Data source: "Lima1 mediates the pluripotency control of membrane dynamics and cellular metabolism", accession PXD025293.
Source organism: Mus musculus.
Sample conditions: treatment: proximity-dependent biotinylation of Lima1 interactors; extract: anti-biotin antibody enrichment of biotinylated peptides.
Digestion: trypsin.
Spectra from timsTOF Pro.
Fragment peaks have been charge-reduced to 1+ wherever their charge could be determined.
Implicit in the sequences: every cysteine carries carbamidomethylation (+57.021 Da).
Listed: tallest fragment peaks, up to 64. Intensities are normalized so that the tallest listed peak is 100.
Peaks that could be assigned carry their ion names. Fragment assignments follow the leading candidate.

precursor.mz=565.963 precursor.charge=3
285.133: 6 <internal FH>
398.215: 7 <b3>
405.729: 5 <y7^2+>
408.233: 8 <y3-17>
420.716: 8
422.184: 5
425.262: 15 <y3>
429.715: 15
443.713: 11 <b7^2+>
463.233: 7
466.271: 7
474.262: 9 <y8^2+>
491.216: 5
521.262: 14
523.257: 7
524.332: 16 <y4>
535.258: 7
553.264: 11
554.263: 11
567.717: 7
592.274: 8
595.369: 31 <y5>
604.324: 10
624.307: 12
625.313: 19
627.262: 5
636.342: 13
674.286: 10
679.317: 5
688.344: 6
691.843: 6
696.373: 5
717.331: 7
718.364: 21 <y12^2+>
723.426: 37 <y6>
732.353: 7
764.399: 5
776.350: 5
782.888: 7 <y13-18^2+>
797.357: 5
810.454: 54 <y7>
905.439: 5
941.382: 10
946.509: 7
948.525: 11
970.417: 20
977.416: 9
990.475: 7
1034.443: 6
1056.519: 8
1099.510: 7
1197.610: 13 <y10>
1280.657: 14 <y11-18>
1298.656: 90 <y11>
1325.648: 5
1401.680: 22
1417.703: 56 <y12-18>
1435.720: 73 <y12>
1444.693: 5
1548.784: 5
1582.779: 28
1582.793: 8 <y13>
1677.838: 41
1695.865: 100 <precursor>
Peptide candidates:
* LFHTSYHSQAVHIR, probability 99%
Modified residues: none
Formula: C77H114N24O20
Calculated monoisotopic mass: 1694.8641 Da
Matched intensity: 57%
Cleavages seen: 10 of 13
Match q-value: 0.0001
Protein's organism: Mus musculus
Neutral mass: 1694.867 Da
Order not fixed by the main ion series: S5-Y6, H12-R14